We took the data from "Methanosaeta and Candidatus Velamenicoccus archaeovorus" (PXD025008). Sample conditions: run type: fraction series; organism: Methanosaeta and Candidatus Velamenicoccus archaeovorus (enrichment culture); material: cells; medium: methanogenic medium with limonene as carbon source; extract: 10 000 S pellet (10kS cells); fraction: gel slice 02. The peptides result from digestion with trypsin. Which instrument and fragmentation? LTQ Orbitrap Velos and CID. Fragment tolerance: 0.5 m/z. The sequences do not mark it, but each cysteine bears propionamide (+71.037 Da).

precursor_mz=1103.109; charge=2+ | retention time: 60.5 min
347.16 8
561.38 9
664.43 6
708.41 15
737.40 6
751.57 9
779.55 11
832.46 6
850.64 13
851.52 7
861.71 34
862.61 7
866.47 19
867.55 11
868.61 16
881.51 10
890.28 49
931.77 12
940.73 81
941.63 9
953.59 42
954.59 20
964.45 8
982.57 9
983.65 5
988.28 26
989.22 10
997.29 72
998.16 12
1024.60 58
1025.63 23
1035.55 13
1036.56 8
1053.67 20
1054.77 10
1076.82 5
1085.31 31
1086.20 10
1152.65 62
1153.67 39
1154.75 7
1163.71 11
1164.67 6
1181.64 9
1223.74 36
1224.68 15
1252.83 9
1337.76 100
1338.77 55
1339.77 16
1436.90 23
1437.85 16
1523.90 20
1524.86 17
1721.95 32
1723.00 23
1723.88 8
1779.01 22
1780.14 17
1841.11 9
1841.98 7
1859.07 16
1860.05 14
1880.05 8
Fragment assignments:
| m/z | ion |
|---|---|
| 347.16 | y3 +SIK |
| 561.38 | y5 +TI |
| 708.41 | y6 +F |
| 779.55 | y7 +A |
| 866.47 | y8 +S |
| 953.59 | y9 +S |
| 1024.60 | y10 +A |
| 1152.65 | y12 +GA |
| 1223.74 | y13 +A |
| 1337.76 | y14 +N |
| 1436.90 | y15 +V |
| 1523.90 | y16 +S |
| 1721.95 | y18 +PT |
| 861.71 | y18(2+) |
| 1779.01 | y19 +G |
| 890.28 | y19(2+) |
| 1880.05 | y20 +T |
| 940.73 | y20(2+) |
| 997.29 | y21(2+) +L |
| 868.61 | b9 |
| 982.57 | b10 +N |
| 1053.67 | b11 +A |
| 1181.64 | b13 +GA |
| 1252.83 | b14 +A |
| 1859.07 | b20 |
| 931.77 | y20-H2O(2+) |
| 988.28 | y21-H2O(2+) |
| 664.43 | b7-H2O |
| 751.57 | b8-H2O |
| 850.64 | b9-H2O |
| 964.45 | b10-H2O |
| 1035.55 | b11-H2O |
| 1163.71 | b13-H2O |
| 1841.11 | b20-H2O |
| 867.55 | y8+i |
| 983.65 | b10+i |
| 1025.63 | y10+i |
| 1054.77 | b11+i |
| 1153.67 | y12+i |
| 1224.68 | y13+i |
| 1338.77 | y14+i |
| 1437.85 | y15+i |
| 1524.86 | y16+i |
| 1723.00 | y18+i |
| 1780.14 | y19+i |
| 1860.05 | b20+i |
Potential peptides: {"VILTGPTSVNAGAASSAFTISIK": "99%"}
Modifications: none
Calculated mass: 2204.2052 Da
Matched intensity: 86%